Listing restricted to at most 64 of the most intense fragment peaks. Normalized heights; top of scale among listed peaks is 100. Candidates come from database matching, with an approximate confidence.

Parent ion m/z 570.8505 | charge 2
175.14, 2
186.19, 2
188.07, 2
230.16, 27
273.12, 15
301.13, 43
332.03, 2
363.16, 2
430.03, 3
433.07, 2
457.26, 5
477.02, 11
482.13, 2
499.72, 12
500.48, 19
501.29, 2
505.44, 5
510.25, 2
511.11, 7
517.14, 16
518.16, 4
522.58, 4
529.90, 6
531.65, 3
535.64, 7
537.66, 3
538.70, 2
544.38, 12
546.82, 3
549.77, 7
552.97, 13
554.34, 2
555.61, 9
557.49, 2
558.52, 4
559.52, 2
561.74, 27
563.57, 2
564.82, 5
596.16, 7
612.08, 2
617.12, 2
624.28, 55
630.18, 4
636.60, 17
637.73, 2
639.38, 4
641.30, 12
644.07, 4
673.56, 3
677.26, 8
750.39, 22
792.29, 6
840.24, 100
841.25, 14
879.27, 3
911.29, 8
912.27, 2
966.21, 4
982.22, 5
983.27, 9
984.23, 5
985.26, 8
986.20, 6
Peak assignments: 273.12 a1; 301.13 b1; 511.11 b3; 517.14 y5; 518.16 y5 iso1; 561.74 parent-H2O^2; 624.28 b4; 630.18 y6; 792.29 b6; 840.24 y8; 841.25 y8 iso1
Best match: (tmt)-APLIPASSR
Match confidence: 99%
Mods: a TMT 6/10/11-plex tag on the N-terminus
Chemical formula: C48[13C]4H90N13[15N]O14
Calculated mass: 1139.6865 Da
Precursor error: -0.1 ppm
Explained intensity: 48%
Bond coverage: 4 of 8
Protein match: Coiled-coil and C2 domain-containing protein 1A (Cc2d1a, Q8K1A6)
Residues: 819-827
Protein's organism: Mus musculus
Observed mass: 1139.686 Da
Order not shown by the fragments: P2-L3, P5-A6, S7-R9

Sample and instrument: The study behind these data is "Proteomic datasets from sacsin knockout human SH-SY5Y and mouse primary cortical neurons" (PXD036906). In terms of species, the sample is from Mus musculus. Proteins were proteolysed with trypsin. Peptide fragmentation: CID. Low-resolution MS/MS; allow 0.5 m/z on fragment masses.